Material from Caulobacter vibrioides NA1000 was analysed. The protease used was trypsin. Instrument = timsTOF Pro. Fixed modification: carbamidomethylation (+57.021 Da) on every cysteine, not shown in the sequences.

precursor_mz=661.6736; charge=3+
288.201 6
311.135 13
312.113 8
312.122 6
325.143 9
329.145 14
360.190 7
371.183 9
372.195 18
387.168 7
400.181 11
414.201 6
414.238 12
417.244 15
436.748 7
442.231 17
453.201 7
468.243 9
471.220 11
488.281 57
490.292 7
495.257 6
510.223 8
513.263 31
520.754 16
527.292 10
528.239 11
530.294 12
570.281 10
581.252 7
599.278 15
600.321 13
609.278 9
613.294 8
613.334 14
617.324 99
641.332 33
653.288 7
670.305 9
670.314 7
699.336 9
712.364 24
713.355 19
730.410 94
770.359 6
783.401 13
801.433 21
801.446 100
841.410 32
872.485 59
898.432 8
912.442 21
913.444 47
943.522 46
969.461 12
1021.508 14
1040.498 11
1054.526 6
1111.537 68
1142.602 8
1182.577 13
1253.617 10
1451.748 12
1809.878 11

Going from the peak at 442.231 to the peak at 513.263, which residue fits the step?
The residue mass of alanine (A) is 71.037, which matches the gap of 71.032.

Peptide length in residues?
The peptide is 20 residues long.

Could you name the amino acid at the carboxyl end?
That is arginine (R).

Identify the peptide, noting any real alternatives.
AAADLAQAEAQAAALEAELR
Match probability: 0.99

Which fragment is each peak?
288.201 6 y2
311.135 13 b4-18
312.113 8 ?
312.122 6 ?
325.143 9 ?
329.145 14 b4
360.190 7 ?
371.183 9 ?
372.195 18 ?
387.168 7 ?
400.181 11 int(AQAE)
414.201 6 ?
414.238 12 a5
417.244 15 y3
436.748 7 y8^2
442.231 17 b5
453.201 7 ?
468.243 9 ?
471.220 11 ?
488.281 57 y4
490.292 7 ?
495.257 6 b6-18
510.223 8 ?
513.263 31 b6
520.754 16 ?
527.292 10 y10-18^2
528.239 11 ?
530.294 12 ?
570.281 10 ?
581.252 7 ?
599.278 15 ?
600.321 13 ?
609.278 9 ?
613.294 8 ?
613.334 14 a7
617.324 99 y5
641.332 33 b7
653.288 7 ?
670.305 9 ?
670.314 7 ?
699.336 9 ?
712.364 24 b8
713.355 19 ?
730.410 94 y6
770.359 6 ?
783.401 13 ?
801.433 21 ?
801.446 100 y7
841.410 32 b9
872.485 59 y8
898.432 8 ?
912.442 21 b10
913.444 47 ?
943.522 46 y9
969.461 12 ?
1021.508 14 ?
1040.498 11 b11
1054.526 6 ?
1111.537 68 b12
1142.602 8 y11
1182.577 13 b13
1253.617 10 b14
1451.748 12 ?
1809.878 11 ?

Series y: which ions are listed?
y2, y3, y4, y5, y6, y7, y8, y9 and y11.

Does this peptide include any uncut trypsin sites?
No missed cleavages.

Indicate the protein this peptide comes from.
Outer membrane protein oprM (CCNA_03299, A0A0H3CB93), residues 244 to 263.

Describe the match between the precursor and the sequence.
The theoretical value, m/z 661.6762, yields a relative error of -4.0 ppm.